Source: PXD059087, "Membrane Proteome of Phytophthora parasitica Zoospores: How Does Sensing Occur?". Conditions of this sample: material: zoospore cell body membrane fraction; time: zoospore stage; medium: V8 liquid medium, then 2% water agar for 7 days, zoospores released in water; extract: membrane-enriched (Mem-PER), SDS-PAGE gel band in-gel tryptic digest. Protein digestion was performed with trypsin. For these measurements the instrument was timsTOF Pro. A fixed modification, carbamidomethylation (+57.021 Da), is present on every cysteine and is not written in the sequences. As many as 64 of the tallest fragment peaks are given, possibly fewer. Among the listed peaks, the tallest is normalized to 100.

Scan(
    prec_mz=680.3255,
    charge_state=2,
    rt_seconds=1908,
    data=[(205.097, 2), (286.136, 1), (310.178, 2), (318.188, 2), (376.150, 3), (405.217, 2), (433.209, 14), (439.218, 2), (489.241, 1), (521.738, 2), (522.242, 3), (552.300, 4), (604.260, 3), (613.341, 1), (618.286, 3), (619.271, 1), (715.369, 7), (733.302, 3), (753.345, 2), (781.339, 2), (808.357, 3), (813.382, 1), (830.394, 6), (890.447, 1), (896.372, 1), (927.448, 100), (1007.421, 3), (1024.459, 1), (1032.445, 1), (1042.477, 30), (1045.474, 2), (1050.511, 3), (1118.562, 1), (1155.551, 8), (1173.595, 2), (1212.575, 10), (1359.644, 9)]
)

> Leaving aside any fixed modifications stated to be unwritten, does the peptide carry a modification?
The answer is no.

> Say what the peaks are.
927.448 [y7+]; 1042.477 [y8+]; 433.209 [b4+]; 1212.575 [y10+]; 1359.644 [precursor+]; 1155.551 [y9+]; 715.369 [y5+]; 830.394 [y6+]; 552.300 [y4+]; 376.150 [int PDY]; 808.357 [b7+]; 439.218 [y3+]; 781.339 [int PDYIEY]; 405.217 [a4+]; 310.178 [y2+]; 205.097 [b2+]; 521.738 [y8++]; 1024.459 [y8-H2O+]; 813.382 [y6-NH3+]

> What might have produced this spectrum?
FGLDPDYIEYK - 99%